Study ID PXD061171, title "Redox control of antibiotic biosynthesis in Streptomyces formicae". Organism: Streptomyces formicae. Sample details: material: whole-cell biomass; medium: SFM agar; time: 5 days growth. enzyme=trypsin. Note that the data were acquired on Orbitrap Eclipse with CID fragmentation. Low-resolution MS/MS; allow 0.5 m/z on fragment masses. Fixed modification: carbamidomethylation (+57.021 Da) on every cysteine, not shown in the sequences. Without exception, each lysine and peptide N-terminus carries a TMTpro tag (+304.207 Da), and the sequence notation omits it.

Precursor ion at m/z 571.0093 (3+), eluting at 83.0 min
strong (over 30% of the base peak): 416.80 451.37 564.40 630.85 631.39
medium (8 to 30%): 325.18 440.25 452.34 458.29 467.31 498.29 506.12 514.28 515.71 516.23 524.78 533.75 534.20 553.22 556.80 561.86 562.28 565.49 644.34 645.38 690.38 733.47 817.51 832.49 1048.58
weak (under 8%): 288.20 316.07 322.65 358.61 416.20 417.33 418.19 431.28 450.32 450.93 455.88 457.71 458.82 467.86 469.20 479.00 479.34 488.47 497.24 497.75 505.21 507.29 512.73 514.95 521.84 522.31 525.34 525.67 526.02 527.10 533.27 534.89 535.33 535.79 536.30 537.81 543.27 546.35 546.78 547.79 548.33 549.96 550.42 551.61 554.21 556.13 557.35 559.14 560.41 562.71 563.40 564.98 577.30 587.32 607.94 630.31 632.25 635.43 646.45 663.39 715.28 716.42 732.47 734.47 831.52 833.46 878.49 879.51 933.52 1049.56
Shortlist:
1. LGEEVTDVLK, 0.99
Modifications: only the fixed ones; Elemental formula: C64[13C]14H133N13[15N]4O24; Cleavages seen: 6 of 9; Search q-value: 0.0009; Order not shown by the fragments: L1-E4
Explained peaks: 416.80 = b5 2+ | 440.25 = y5 2+ | 451.37 = y1 | 452.34 = y1 isotope | 458.29 = b6-H2O 2+ or b2-NH3 | 467.31 = b6 2+ | 524.78 = b7 2+ | 564.40 = y2 | 630.85 = b9 2+ | 733.47 = b4 | 734.47 = b4 isotope | 832.49 = b5 | 833.46 = b5 isotope | 879.51 = y5 | 933.52 = b6 | 1048.58 = b7 | 1049.56 = b7 isotope